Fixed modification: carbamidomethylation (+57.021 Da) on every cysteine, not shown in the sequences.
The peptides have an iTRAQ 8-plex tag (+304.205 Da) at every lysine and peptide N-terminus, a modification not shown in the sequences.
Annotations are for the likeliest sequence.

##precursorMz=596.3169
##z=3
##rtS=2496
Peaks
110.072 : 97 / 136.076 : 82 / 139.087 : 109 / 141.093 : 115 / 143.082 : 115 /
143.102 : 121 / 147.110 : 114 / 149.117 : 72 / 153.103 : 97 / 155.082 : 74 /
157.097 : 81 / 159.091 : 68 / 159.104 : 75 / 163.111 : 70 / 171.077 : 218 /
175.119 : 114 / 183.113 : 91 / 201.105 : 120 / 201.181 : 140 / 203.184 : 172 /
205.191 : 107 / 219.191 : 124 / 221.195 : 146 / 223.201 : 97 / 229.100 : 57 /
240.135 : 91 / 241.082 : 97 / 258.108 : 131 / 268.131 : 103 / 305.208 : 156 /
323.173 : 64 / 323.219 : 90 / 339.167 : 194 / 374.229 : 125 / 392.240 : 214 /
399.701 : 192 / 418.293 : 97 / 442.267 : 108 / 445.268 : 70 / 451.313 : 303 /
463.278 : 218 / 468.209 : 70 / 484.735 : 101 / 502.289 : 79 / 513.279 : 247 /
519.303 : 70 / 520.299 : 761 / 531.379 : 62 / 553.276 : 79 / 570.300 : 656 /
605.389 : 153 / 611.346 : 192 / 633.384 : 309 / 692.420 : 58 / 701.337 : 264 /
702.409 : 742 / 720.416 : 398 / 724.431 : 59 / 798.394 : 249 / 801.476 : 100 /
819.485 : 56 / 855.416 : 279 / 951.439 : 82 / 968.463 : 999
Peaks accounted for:
175.119 y1 +R
513.279 y5
570.300 y6 +G
701.337 y7 +M
798.394 y8 +P
399.701 y8^2
855.416 y9 +G
968.463 y10 +P(+15.99)
484.735 y10^2
392.240 b1 +S
463.278 b2 +A
520.299 b3 +G
633.384 b4 +I
720.416 b5 +S
819.485 b6 +V
553.276 y6-NH3
951.439 y10-NH3
445.268 b2-H2O
502.289 b3-H2O
702.409 b5-H2O
801.476 b6-H2O
605.389 a4
143.082 int P(+15.99)G-CO
155.082 int GP
171.077 int P(+15.99)G
201.105 int PM-CO
229.100 int PM
268.131 int P(+15.99)GP
339.167 int PSGP
Candidates, best first:
* SAGISVP(+15.99)GPMGPSGPR | high
Modified residues: oxidation on P7; Formula: C69[13C]7H127N22[15N]O24S; Theoretical neutral mass: 1785.9350 Da; Precursor mass error: -3.4 ppm; Matched intensity: 66%; Bond coverage: 12 of 15; From protein: Alpha1 chain of type I collagen (COL1A1, A0A1S7J210); Residues the ladder does not order: P12-P15

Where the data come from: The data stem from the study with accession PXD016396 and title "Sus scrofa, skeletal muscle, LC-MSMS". The sample comes from Sus scrofa domesticus. Experimental condition: run type: fraction series; strain: Duroc x Landrace x Large White crossbred; material: longissimus dorsi skeletal muscle; multiplexed diets: control (1.31% lysine), lysine deficiency (0.83% lysine), lysine rescue, pooled reference; fraction: 8. Digestion of the proteins employed trypsin. Spectra were acquired by HCD fragmentation; the instrument was Orbitrap Fusion.